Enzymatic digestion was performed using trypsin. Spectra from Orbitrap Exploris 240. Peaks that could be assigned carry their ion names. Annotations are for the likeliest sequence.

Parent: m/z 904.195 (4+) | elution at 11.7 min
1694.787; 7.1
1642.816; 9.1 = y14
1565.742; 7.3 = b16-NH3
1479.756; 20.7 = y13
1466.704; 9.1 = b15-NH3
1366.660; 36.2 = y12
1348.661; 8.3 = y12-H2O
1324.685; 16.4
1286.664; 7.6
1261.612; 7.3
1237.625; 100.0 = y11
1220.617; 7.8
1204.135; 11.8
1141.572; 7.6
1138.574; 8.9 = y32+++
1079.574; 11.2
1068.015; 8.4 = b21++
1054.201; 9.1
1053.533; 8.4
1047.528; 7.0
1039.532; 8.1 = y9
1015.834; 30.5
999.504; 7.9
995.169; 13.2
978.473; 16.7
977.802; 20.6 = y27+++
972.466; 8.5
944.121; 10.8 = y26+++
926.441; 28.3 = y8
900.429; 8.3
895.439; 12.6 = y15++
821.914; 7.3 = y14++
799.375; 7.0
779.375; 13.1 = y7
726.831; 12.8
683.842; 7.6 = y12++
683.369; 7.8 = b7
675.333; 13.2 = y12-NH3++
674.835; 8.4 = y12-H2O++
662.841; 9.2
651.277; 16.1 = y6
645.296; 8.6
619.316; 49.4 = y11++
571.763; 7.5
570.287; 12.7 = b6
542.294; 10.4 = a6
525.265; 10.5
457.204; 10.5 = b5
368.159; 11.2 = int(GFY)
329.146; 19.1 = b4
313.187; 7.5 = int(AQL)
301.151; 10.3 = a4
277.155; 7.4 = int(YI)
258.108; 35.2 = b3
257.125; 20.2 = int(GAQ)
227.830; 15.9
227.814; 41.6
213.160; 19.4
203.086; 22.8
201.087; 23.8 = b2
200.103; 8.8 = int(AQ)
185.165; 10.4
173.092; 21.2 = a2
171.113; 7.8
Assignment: AEGAQLLTGGGDRQEVGQGFYIEPTIFKGDNSMK
Est. probability: 0.90
Mods: none
Chemical formula: C157H245N43O53S
Calculated mass: 3612.7519 Da
Cleavages seen: 16 of 33
Measured neutral mass: 3612.751 Da
Stretches of unproven order: A1-E2, G9-G19, P24-T25, G29-K34